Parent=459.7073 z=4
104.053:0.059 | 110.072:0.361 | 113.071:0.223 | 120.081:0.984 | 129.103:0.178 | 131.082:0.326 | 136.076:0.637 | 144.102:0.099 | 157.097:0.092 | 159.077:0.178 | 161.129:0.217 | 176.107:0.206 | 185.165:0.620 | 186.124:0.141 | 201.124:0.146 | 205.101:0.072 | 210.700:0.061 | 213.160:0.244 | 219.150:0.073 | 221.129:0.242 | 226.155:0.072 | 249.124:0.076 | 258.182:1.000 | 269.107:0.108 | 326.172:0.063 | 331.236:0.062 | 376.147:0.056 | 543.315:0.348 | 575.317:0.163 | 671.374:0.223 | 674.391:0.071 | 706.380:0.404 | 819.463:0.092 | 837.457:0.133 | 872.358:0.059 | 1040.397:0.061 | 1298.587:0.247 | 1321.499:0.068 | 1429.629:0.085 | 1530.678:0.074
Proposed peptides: unknown

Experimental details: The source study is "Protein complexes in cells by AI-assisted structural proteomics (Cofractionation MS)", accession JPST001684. The sample material stems from Bacillus subtilis subsp. subtilis str. 168. Experimental condition: strain: 168. Digestion of the proteins employed trypsin. Which instrument? Q Exactive.